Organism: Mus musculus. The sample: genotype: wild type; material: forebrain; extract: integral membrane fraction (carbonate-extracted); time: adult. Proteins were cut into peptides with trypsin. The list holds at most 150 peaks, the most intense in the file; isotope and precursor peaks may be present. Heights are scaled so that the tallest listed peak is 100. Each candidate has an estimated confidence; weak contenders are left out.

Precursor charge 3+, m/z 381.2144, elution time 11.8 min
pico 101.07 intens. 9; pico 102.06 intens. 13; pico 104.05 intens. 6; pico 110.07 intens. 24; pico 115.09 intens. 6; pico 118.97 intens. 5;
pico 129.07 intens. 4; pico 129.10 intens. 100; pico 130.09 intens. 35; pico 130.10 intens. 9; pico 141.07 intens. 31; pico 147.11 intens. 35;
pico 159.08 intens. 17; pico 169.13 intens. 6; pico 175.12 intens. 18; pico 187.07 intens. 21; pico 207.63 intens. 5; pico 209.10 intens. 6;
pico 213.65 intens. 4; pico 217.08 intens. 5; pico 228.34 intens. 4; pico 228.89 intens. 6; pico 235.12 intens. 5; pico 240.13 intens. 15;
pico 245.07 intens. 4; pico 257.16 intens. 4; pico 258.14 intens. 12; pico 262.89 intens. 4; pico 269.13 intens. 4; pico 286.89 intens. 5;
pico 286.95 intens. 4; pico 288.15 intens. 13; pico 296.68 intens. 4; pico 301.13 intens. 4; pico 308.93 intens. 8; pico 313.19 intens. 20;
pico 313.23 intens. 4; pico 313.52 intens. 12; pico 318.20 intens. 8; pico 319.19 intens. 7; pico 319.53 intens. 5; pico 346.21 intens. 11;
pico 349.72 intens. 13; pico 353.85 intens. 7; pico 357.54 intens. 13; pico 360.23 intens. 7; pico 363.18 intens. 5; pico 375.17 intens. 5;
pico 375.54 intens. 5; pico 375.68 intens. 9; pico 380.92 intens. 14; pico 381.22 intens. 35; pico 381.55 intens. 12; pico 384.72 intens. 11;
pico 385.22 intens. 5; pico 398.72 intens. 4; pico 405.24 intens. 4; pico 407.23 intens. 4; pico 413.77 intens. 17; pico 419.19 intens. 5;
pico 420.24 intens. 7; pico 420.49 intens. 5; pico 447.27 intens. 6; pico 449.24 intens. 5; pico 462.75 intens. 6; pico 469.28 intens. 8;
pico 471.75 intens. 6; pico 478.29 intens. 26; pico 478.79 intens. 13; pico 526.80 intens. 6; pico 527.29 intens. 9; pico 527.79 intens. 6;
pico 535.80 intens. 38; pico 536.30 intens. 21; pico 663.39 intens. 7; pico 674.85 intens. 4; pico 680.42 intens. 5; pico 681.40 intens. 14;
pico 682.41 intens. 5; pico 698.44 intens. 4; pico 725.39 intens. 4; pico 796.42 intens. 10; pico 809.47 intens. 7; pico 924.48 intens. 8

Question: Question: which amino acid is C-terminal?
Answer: Lysine, K.

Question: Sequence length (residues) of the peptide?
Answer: Residues: 10.

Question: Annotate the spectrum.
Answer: 147.11 y1 | 346.21 y3 | 349.72 y6²⁺ | 413.77 y7²⁺ | 478.29 y8²⁺ | 319.19 y8³⁺ | 535.80 y9²⁺ | 357.54 y9³⁺ | 187.07 b2 | 129.10 y1-H2O | 130.09 y1-NH3 | 257.16 y2-H2O | 258.14 y2-NH3 | 681.40 y6-NH3 | 469.28 y8-H2O²⁺ | 526.80 y9-H2O²⁺ | 527.29 y9-NH3²⁺ | 159.08 a2 | 375.54 prec-NH3³⁺ | 381.22 prec³⁺ | 101.07 immonium Q | 102.06 immonium E | 130.10 y1-H2O isotope | 319.53 y8³⁺ isotope | 381.55 prec³⁺ isotope | 478.79 y8²⁺ isotope | 527.79 y9-NH3²⁺ isotope | 536.30 y9²⁺ isotope | 682.41 y6-NH3 isotope

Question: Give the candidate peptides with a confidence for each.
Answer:
  ADEKRPVAQK, probability 0.99